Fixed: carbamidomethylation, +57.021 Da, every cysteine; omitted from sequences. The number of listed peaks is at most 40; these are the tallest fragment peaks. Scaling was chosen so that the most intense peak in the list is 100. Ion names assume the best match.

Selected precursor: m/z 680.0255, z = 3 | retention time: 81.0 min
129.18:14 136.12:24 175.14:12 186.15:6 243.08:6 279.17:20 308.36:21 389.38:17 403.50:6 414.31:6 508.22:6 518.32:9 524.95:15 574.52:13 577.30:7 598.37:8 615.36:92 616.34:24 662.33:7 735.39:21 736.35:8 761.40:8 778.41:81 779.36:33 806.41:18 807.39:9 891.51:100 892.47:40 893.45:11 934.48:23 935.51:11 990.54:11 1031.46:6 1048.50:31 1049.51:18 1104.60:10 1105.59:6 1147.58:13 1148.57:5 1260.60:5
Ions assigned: 891.51 y7, 615.36 y5, 778.41 y6, 892.47 y7 iso1, 779.36 y6 iso1, 1048.50 b10, 616.34 y5 iso1, 136.12 immonium Y, 934.48 b9, 735.39 b7, 308.36 y5++, 1049.51 b10 iso1, 806.41 b8, 389.38 y3, 524.95 b10++, 574.52 b11++, 1147.58 b11, 175.14 y1, 990.54 y8, 935.51 b9 iso1, 1104.60 y9, 807.39 b8 iso1, 518.32 y4, 598.37 y5-NH3, 736.35 b7 iso1, 577.30 b5, 1031.46 b10-NH3, 1105.59 y9 iso1, 186.15 y3-H2O++, 414.31 b4, 1260.60 b12, 1148.57 b11 iso1
Best hit: KVADYTGAQNVLYPETIR, 99%
Calculated mass: 2037.0531 Da
Bond coverage: 12 of 17
Neutral mass: 2037.055 Da
Stretches of unproven order: K1-D4, T6-G7, T16-I17

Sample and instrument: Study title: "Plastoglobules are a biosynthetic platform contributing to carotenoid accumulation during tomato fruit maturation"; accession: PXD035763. Species: Solanum lycopersicum. Plastoglobules were isolated from chloroplasts of mature green tomato fruit and chromoplasts of ripe red fruit. Their proteomes were compared to test whether chromoplast plastoglobules act as a carotenoid biosynthesis platform. Two independent biological replicates were analysed per plastid type. The sample: strain: Micro-Tom; material: fruit plastoglobules. Protein digestion was performed with trypsin. Source instrument: Orbitrap Exploris 480. Fragments were measured at unit resolution, so match them within 0.5 m/z.